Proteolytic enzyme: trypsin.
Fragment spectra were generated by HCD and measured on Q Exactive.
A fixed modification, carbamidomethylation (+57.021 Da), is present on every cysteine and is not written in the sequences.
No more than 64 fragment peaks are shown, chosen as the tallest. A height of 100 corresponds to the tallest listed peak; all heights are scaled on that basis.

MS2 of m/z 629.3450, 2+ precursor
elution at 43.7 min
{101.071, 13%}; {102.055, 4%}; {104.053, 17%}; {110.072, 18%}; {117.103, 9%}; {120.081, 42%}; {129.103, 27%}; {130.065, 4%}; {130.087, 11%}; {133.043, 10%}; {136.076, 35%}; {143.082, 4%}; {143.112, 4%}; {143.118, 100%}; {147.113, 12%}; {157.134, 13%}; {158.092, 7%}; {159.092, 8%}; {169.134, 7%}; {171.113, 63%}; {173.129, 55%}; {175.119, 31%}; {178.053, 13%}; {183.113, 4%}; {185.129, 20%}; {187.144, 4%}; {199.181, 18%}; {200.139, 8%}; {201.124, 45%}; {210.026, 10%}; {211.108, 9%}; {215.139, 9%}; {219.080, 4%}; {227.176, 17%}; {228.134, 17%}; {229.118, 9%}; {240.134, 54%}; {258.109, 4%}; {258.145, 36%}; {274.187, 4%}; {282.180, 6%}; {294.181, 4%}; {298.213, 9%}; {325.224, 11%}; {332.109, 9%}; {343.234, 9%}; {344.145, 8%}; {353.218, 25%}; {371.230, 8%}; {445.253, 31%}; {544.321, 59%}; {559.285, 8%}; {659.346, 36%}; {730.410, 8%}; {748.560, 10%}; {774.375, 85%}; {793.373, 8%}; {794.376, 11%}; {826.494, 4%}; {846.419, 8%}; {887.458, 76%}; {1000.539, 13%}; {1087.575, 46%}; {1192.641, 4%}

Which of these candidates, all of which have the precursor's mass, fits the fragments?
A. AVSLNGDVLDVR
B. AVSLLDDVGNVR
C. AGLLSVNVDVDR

Select B (AVSLLDDVGNVR).

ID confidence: almost certain
Peak labels: a_2 143.118, y_1-NH3 158.092, b_2 171.113, internal-SL-CO 173.129, y_1 175.119, internal-SL-H2O 183.113, internal-LL-CO 199.181, internal-SL 201.124, internal-LL 227.176, internal-LD 229.118, b_3-H2O 240.134, b_3 258.145, y_2 274.187, a_4 343.234, internal-LDD 344.145, b_4-H2O 353.218, b_4 371.230, y_4 445.253, y_5 544.321, y_6 659.346, y_7 774.375, y_8 887.458, y_9 1000.539, y_10 1087.575